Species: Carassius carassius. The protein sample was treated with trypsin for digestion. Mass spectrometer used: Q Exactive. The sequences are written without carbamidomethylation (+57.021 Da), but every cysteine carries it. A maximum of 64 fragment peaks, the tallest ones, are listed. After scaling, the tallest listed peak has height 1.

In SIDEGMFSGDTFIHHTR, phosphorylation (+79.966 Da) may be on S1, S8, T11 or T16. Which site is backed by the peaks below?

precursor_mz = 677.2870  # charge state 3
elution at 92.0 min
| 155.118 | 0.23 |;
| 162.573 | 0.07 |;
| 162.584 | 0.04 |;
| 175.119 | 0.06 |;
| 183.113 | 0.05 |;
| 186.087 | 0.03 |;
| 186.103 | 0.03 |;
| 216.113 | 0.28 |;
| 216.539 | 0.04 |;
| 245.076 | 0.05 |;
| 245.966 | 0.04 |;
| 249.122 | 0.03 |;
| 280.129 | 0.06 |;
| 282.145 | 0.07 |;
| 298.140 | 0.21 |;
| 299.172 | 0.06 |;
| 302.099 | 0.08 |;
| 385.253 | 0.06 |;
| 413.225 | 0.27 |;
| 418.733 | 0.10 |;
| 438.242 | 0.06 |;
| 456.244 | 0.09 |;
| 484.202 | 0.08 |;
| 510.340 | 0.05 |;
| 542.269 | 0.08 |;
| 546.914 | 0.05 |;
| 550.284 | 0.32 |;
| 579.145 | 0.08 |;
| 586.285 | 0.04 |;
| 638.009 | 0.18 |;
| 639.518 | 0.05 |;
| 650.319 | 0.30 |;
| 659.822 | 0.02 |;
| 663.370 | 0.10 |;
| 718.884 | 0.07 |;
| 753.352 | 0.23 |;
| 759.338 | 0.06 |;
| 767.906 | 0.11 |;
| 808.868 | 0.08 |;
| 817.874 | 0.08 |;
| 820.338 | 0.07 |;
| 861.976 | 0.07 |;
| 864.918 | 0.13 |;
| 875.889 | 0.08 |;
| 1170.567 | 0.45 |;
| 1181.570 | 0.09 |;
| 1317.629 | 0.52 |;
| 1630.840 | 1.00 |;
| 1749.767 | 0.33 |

Site: S1. Peptide: S[Phospho]IDEGMFSGDTFIHHTR. It is S1, and not S8, that fits y10 at 1170.567, y11 at 1317.629 and y15 at 1749.767. Evidence: y10 at 1170.567, y11 at 1317.629 and y15 at 1749.767. Fits S1. Does not fit T11. The fragment evidence, y10 at 1170.567, y11 at 1317.629 and y15 at 1749.767, agrees with S1 but not with T16.

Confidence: confident
Matched peaks: y1 175.12, b2-H3PO4 183.11, internal DE 245.08, internal TF 249.12, b3-H3PO4 298.14, internal DEG 302.10, y3 413.23, y7++ 456.24, b5-H3PO4 484.20, y9++ 542.27, y4 550.28, y11-H2O++ 650.32, y5 663.37, y13++ 753.35, y14-H2O++ 808.87, y14++ 817.87, y10 1170.57, y11 1317.63, y15 1749.77